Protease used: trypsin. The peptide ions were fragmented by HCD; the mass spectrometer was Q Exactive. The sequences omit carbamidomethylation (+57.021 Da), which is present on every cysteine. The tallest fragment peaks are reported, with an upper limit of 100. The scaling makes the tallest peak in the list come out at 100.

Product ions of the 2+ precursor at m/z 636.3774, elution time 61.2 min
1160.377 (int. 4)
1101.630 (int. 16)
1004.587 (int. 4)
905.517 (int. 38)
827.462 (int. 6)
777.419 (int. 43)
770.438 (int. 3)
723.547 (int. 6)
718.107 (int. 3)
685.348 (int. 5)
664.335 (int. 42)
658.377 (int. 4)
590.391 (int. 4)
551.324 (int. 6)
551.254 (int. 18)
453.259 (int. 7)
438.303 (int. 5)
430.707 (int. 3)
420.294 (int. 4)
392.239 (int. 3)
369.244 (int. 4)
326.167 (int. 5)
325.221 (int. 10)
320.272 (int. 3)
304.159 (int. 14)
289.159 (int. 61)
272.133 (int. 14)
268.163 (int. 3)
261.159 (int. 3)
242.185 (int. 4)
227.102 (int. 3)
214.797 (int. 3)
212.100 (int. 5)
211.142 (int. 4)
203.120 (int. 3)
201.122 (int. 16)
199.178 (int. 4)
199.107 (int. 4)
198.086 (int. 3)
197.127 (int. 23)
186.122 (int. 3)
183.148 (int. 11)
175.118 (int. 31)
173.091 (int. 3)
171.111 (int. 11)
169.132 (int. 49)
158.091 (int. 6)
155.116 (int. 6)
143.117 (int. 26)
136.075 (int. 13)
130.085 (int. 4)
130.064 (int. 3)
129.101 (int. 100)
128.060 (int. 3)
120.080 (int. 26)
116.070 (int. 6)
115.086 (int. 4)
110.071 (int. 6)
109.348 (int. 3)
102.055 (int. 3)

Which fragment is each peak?
175.118 is y(1) +R, 289.159 is y(2) +N, 551.254 is y(4) +FD, 664.335 is y(5) +L, 777.419 is y(6) +L, 905.517 is y(7) +K, 453.259 is y(7)^2, 1004.587 is y(8) +V, 1101.630 is y(9) +P, 551.324 is y(9)^2, 171.111 is b(2) +AV, 268.163 is b(3) +P, 158.091 is y(1)-NH3, 272.133 is y(2)-NH3, 590.391 is b(6)-H2O, 143.117 is a(2), 169.132 is internal-VP-CO, 197.127 is internal-VP, 242.185 is internal-KL, 261.159 is internal-LF, 325.221 is internal-PVK, 438.303 is internal-PVKL, 120.080 is immonium F

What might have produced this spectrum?
AVPVKLLFDNR [strong, 90%]